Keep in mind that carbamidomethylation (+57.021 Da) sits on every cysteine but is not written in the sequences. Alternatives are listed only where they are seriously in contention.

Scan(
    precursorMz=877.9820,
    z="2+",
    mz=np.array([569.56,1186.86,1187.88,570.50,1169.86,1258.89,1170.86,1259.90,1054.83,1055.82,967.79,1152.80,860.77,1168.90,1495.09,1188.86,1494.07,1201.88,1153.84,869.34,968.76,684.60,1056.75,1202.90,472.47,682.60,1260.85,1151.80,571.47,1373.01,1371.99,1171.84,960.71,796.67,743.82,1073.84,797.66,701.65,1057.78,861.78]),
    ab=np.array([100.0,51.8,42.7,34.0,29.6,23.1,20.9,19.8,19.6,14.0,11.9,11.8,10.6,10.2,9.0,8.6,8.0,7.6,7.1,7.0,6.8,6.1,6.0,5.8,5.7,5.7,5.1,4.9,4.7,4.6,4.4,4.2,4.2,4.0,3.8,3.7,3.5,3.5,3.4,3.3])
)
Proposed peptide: IGVNLGFSGNNLPPISR 99%
PTMs: none; Calculated mass: 1753.9475 Da; Matched intensity: 86%; Cleavages seen: 11 of 16; Protein match: Glucan endo-1,3-beta-D-glucosidase (SELMODRAFT_234579, D8SMN1); Residues: 12-28; Taxon: Selaginella moellendorffii; Peptide ends: one end was not made by the enzyme
Fragment matches: y4 (472.47); y5 (569.56); y5 13C (570.50); y6 (682.60); b7-NH3 (684.60); b7 (701.65); y14^2 (743.82); y7 (796.67); p-H2O^2 (869.34); y9 (967.79); y9 13C (968.76); y10 (1054.83); y10 13C (1055.82); b11 (1073.84); b12-H2O (1168.90); b12-NH3 (1169.86); b12-NH3 13C (1170.86); b12 (1186.86); b12 13C (1187.88); y11 (1201.88); y11 13C (1202.90); y12 (1258.89); y12 13C (1259.90); y13 (1371.99); y13 13C (1373.01); b15 (1494.07); b15 13C (1495.09)

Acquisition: Species sampled: Selaginella moellendorffii. Conditions of this sample: run type: fraction series; material: green tissue; extract: native protein extract, size exclusion chromatography; fraction: SEC fraction 30. Protein cleavage by trypsin. The instrument was Orbitrap Fusion Lumos. Low-resolution MS/MS; allow 0.5 m/z on fragment masses.